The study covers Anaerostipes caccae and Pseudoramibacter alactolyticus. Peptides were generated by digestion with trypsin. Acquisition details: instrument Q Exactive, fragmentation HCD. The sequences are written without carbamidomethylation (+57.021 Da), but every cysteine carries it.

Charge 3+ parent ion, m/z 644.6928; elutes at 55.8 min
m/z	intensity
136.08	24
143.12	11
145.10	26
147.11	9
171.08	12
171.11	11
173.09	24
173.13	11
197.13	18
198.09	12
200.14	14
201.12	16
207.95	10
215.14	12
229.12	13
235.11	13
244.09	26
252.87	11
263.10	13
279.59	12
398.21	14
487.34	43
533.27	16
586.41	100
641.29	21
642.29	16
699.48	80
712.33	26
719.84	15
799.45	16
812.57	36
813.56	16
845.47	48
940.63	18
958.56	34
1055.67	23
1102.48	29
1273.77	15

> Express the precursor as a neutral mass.
1931.057 Da; that is (m/z − 1.00728) times 3.

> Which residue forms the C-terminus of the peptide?
K, that is, lysine.

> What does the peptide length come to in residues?
A total of 17 residues.

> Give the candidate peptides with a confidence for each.
QSISNEAFDQLIVALRK
Match confidence: 0.99

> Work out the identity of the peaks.
147.11 → y1
171.11 → internal VA
173.13 → internal SI-28
198.09 → b2-18
200.14 → y3-17^2+
201.12 → internal SI
235.11 → internal FD-28
244.09 → internal NE
263.10 → internal FD
398.21 → b4-18
487.34 → y4
586.41 → y5
641.29 → b6-18
642.29 → b6-17
699.48 → y6
712.33 → b7-18
812.57 → y7
940.63 → y8
1055.67 → y9
1102.48 → b10-18
1273.77 → y11

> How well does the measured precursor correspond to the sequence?
Theory gives m/z 644.6898; the error is then +4.6 ppm.

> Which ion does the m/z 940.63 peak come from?
The peak at m/z 940.63 belongs to y8, i.e. the last 8 residues (QLIVALRK), charge 1+.